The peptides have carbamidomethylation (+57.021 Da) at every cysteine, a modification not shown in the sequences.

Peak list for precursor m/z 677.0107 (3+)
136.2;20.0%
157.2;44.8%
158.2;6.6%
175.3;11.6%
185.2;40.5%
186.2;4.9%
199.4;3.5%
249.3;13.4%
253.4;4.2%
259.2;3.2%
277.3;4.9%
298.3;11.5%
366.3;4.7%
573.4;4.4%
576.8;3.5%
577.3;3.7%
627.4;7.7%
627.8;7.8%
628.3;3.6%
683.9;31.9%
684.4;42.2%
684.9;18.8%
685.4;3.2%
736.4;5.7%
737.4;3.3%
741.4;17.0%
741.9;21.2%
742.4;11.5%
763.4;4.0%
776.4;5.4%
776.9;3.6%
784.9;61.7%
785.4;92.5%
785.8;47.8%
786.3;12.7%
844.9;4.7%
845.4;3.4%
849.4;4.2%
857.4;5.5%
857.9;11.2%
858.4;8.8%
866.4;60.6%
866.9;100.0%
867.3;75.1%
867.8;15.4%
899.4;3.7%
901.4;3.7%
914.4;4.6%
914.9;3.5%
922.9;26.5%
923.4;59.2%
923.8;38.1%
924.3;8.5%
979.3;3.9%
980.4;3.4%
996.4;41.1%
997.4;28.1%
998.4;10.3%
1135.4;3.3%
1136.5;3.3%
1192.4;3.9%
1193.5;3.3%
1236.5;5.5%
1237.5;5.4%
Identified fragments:
- imm(Y), 136.2
- a(2) or y(1)-H2O, 157.2
- y(1), 175.3
- b(2), 185.2
- y(2)-NH3, 259.2
- b(3), 298.3
- y(10)^2, 576.8
- y(11)^2, 627.4
- y(12)^2, 683.9
- y(13)^2, 741.4
- b(7), 776.4
- y(14)^2, 784.9
- y(6), 785.4
- y(15)-H2O^2 or y(15)-NH3^2, 857.9
- y(15)^2, 866.9
- y(8), 899.4
- y(16)^2, 923.4
- y(9), 996.4
- y(9) 13C, 997.4
Match: ALLYSDITRPGGNMYTTR
Chance of being right: 0.99
Mods: none; Chemical formula: C88H141N25O28S; Calculated mass: 2028.0099 Da; Intensity explained: 52%; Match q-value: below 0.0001; Source protein: Allophycocyanin, beta subunit (Tery_3649, Q10YG1); Position in protein: 59-76; Measured neutral mass: 2028.010 Da

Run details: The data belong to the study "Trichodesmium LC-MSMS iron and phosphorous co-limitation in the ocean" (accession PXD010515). The sample analysed here came from Trichodesmium erythraeum IMS101. Recorded for this sample: strain: IMS101. Peptides were generated by digestion with trypsin. Run on Orbitrap Fusion. The fragment scans are low resolution (about ±0.5 m/z).